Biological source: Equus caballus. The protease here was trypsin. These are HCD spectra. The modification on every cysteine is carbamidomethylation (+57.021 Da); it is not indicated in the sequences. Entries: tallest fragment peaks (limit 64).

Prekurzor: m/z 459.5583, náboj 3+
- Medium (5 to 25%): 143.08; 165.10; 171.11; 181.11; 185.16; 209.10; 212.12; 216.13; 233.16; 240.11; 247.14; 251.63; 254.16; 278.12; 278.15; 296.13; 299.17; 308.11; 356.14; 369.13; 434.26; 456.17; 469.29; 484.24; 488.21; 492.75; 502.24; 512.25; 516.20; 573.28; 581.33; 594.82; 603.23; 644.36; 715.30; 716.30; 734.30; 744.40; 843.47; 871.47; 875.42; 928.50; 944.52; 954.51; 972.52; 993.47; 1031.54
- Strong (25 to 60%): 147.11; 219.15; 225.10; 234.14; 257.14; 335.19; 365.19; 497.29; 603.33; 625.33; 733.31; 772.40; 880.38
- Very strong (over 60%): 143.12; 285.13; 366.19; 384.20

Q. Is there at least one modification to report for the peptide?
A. The answer is no.

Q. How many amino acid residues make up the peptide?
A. 11 residues.

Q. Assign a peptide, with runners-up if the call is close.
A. HFVIFCAHSMK - 0.99

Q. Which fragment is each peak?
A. 147.11 is y1, 181.11 is int AH-CO, 209.10 is int AH, 219.15 is int FV-CO, 225.10 is int HS, 247.14 is int FV, 251.63 is y4^2+, 257.14 is a2, 278.12 is int AHS-H2O, 278.15 is y2, 285.13 is b2, 296.13 is int AHS, 356.14 is int HSM, 365.19 is y3, 366.19 is b3-H2O, 369.13 is int CAH, 384.20 is b3, 456.17 is int CAHS, 469.29 is a4, 484.24 is y4-H2O, 497.29 is b4, 502.24 is y4, 516.20 is int FCAH, 573.28 is y5, 644.36 is b5, 715.30 is y6-H2O, 733.31 is y6, 875.42 is b7, 880.38 is y7, 993.47 is y8

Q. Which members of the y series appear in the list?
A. y1, y2, y3, y4, y5, y6, y7 and y8.

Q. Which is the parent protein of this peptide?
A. Uterocalin (Q28388), residues 117 to 127 (shared; other genes: 4).

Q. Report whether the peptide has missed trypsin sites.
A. It has none.